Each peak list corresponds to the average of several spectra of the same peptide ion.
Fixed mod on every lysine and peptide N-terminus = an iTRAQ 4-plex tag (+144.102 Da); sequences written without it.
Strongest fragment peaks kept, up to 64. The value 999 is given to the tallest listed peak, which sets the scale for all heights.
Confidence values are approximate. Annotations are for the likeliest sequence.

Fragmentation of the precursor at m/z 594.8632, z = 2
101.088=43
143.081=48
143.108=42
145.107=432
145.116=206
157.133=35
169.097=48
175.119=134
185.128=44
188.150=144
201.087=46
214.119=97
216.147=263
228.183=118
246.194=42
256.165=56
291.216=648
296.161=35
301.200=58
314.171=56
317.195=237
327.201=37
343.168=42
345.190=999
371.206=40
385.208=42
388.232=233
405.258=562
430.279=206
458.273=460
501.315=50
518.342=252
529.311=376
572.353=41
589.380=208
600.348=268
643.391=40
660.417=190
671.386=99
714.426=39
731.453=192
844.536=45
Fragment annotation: b2 = 345.190, y1 = 291.216, y2 = 405.258, b3 = 458.273, whole tag = 145.107, b4 = 529.311, b5 = 600.348, b1 = 216.147, y3 = 518.342, a2 = 317.195, y2-NH3 = 388.232, y4 = 589.380, a3 = 430.279, y6 = 731.453, y5 = 660.417, a1 = 188.150, b6 = 671.386, internal AAA = 214.119, internal EIA = 314.171, internal IAA = 256.165, y3-NH3 = 501.315, internal AA = 143.081, y7 = 844.536, internal IA = 185.128, internal EIAA = 385.208, y4-NH3 = 572.353, y5-NH3 = 643.391, y6-NH3 = 714.426, internal IAAA = 327.201, internal IA-CO = 157.133, internal EIA-H2O = 296.161
Putative peptide: AEIAAALNK, probability 99%
Mods: only the fixed ones; Chemical formula: C47[13C]6H93N13[15N]2O15; Theoretical neutral mass: 1187.7118 Da; Share of listed intensity explained: 89%; Stretches of unproven order: none

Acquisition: The sample derives from Arabidopsis thaliana. Dissociation method: HCD.